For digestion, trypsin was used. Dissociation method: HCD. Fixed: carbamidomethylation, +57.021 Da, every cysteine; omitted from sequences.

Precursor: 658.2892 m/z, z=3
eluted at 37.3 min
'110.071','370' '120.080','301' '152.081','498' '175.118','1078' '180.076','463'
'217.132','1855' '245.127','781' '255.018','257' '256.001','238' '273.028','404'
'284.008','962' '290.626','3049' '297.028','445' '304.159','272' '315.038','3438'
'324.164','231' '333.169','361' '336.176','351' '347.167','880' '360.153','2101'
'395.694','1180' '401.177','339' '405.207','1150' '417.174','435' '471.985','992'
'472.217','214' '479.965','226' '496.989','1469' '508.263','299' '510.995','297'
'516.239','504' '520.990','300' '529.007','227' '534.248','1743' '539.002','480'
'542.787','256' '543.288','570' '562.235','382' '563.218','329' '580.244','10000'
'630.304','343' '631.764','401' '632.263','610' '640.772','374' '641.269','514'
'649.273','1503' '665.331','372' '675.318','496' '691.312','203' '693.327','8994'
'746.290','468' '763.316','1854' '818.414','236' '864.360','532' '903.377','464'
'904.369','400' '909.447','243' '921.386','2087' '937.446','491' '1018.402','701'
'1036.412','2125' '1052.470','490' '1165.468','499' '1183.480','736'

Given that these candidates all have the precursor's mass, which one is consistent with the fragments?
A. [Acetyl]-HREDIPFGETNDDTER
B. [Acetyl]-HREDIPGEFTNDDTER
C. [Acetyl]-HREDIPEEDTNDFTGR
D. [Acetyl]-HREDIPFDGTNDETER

Answer: D, [Acetyl]-HREDIPFDGTNDETER.

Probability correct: 0.99
Fragment assignments: b4 580.244 | b5 693.327 | b4(2+) 290.626 | y9 1036.412 | internal-PFD 360.153 | y8 921.386 | internal-PF-CO 217.132 | y6 763.316 | y4 534.248 | y5 649.273 | b6(2+) 395.694 | y3 405.207 | y1 175.118 | b5(2+) 347.167 | internal-PF 245.127 | y10 1183.480 | y9-H2O 1018.402 | internal-PFDGTN 632.263 | y7 864.360 | y11(2+) M+1 641.269 | y4-H2O 516.239 | y10-H2O 1165.468 | a1 152.081 | b5-H2O 675.318 | b7 937.446 | b8 1052.470 | y6-NH3 746.290 | y8-H2O 903.377 | b1 180.076 | internal-PFDG 417.174 | y11-H2O(2+) 631.764 | b4-H2O 562.235 | y11(2+) 640.772 | a5 665.331 | imm. H 110.071 | b2 336.176 | internal-RED 401.177 | b4-NH3 563.218 | imm. F 120.080 | y2 304.159 | a7 909.447